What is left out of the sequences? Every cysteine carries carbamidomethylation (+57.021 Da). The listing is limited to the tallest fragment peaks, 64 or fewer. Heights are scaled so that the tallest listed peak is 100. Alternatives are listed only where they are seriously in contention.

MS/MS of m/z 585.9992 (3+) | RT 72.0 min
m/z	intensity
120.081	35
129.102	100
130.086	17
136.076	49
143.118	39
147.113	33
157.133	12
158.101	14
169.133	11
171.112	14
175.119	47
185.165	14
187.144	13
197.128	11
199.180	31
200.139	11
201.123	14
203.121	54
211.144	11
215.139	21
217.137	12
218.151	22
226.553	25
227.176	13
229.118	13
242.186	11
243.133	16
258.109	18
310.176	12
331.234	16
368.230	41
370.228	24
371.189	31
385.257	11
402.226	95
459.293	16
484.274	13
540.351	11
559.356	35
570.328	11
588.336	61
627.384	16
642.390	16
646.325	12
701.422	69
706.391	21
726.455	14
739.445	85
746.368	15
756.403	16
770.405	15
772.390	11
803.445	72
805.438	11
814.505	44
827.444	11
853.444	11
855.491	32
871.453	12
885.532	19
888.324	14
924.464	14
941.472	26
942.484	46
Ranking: {"GLKQIDDTALIEQIAK": "firm, 99%"}
Modifications: none
Precursor error: -1.2 ppm
Share of listed intensity explained: 36%
Bond coverage: 11 of 15
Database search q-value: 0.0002
Protein match: Aspartyl/glutamyl-tRNA(Asn/Gln) amidotransferase subunit B (gatB, H9UEJ8)
Protein's organism: Fervidobacterium pennivorans
Measured neutral mass: 1754.976 Da
Fragment annotation:
147.113  y1
218.151  y2
331.234  y3
459.293  y4
588.336  y5
701.422  y6
814.505  y7
885.532  y8
171.112  b2
540.351  b5
770.405  b7
871.453  b8
942.484  b9
805.438  b15²⁺
129.102  y1-H2O
130.086  y1-NH3
200.139  y2-H2O
201.123  y2-NH3
570.328  y5-H2O
853.444  b8-H2O
143.118  a2
484.274  LIEQ internal

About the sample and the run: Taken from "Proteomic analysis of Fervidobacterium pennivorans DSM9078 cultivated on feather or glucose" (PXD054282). organism=Fervidobacterium pennivorans DSM 9078. The sample: strain: DSM 9078; genome: CP003260. Digestion enzyme: trypsin. Mass spectrometer: Orbitrap Exploris 480.